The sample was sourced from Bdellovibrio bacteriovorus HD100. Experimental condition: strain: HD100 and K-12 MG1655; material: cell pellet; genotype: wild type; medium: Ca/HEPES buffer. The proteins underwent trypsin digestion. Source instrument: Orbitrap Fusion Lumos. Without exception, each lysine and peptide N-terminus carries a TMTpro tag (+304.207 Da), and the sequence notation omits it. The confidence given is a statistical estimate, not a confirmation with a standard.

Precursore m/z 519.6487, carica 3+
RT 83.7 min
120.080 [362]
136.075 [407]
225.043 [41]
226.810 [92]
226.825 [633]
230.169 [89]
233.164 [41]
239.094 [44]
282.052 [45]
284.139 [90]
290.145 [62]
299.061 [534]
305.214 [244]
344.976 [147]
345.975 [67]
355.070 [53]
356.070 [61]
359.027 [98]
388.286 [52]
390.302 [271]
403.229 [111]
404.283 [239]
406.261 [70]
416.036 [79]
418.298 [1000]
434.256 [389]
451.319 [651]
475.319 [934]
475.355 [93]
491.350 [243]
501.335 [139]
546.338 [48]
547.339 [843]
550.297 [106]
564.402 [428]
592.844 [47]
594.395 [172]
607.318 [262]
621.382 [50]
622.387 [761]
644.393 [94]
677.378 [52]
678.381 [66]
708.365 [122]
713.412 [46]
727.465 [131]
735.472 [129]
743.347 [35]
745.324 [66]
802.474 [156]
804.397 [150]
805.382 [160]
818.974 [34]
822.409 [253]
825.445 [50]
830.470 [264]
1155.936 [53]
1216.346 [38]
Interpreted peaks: y1 +K at 451.32; y2 +L at 564.40; y3 +Y at 727.47; b1 +E at 434.26; b2 +L at 547.34; b3 +P at 644.39; b4 +W at 830.47; a1 at 406.26; a4 at 802.47; immonium Y at 136.08; cleaved tag at 305.21
Candidates, best first:
1. ELPWYLK (high)
PTMs: only the fixed ones; Theoretical neutral mass: 1555.9259 Da; Intensity explained: 31%; Cleavages seen: 6 of 6; Protein match: Membrane protein (Bd1578, Q6MMP8); Residues: 306-312; Protein's organism: Bdellovibrio bacteriovorus; Measured neutral mass: 1555.924 Da; Residues whose order the peaks leave open: none
Looks chimeric with: VAFINTGFLDR/3 at m/z 519.63, with y2 at 290.15; y3 at 403.23; b2 at 475.32; y4 at 550.30; y5 at 607.32; b3 at 622.39; y6 at 708.37; b4 at 735.47; y7 at 822.41